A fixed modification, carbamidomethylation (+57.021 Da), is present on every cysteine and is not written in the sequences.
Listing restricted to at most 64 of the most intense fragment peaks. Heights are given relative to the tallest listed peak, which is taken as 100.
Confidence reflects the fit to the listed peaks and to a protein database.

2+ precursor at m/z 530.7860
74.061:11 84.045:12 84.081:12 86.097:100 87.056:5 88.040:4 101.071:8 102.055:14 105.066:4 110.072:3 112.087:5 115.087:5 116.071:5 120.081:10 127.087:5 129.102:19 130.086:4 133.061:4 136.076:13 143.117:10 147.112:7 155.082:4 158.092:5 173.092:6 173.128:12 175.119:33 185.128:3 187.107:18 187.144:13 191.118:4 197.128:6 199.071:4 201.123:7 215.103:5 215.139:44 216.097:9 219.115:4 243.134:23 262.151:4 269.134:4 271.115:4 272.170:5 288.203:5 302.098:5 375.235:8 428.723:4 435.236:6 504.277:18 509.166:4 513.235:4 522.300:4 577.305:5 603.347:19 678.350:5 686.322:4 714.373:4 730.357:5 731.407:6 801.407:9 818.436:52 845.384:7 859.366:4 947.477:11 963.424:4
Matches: {"LESQVESLR": "firm"}
Mods: none | Molecular formula: C44H77N13O17 | Calculated mass: 1059.5560 Da | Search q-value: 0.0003 | Observed mass: 1059.557 Da | Order taken from the database: none
Annotation: 84.045 [immonium E-H2O], 86.097 [immonium L/I], 101.071 [immonium Q], 102.055 [immonium E], 112.087 [immonium R-NH3], 158.092 [y1-NH3+], 173.128 [int(SL-CO)], 175.119 [y1+], 201.123 [int(SL)], 215.139 [a2+], 216.097 [int(SQ)], 243.134 [b2+], 288.203 [y2+], 375.235 [y3+], 504.277 [y4+], 603.347 [y5+], 714.373 [y6-NH3+], 731.407 [y6+], 801.407 [y7-NH3+], 818.436 [y7+], 947.477 [y8+]

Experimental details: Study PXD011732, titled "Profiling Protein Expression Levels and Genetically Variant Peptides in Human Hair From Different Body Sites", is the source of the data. Sample from Homo sapiens. Hair shafts from four body sites of subjects were analysed by label-free shotgun proteomics to test whether protein profiles and genetically variant peptides depend on anatomic site. The aim is forensic identification of individuals and of the site of origin of hair. For digestion, trypsin was used. Instrument = Q Exactive; fragmentation = HCD.